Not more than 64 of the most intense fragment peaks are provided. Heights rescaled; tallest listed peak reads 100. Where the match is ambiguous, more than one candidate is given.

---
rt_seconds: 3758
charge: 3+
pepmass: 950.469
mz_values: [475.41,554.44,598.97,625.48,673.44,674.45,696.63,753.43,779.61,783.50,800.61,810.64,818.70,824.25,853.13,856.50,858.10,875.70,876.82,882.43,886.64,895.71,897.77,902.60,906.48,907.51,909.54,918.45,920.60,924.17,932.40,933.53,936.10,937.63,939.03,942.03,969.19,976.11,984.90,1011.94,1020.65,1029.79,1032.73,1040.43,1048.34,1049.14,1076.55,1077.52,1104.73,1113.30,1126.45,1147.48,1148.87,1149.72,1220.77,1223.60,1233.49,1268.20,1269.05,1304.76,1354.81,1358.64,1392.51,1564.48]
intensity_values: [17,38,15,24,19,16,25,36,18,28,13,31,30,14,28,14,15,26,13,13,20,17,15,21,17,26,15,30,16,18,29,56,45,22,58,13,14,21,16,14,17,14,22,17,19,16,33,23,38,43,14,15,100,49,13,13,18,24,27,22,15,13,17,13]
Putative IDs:
* NYTITVNGNVYDVTVEEGAGGAAPAAAPK | high, 90%
PTMs: none
Molecular formula: C124H193N33O44
Monoisotopic mass: 2848.3879 Da
Intensity explained: 34%
Cleavages seen: 9 of 28
From protein: Biotin-requiring enzyme (SAMN02745229_02301, A0A1M5ZIS0)
Residues: 3-31
Species: Butyrivibrio fibrisolvens
Order not fixed by the main ion series: N1-V10, Y11-D12, V13-V15, E16-A19, P24-A26, A27-K29
Fragment matches:
ion	m/z
b4-NH3	475.41
y6	554.44
y14++	598.97
y7	625.48
y8	696.63
y9	753.43
y10	810.64
b15-H2O++	818.70
y12-H2O	920.60
b18-H2O++	976.11
b19++	1020.65
b10	1076.55
b10 isotope	1077.52
b22++	1113.30
b23++	1148.87
b26++	1268.20
b12	1354.81

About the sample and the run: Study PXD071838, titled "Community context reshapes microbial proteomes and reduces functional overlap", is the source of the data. The proteins had been digested by trypsin. How were the ions fragmented? By CID. The fragment scans are low resolution (about ±0.5 m/z).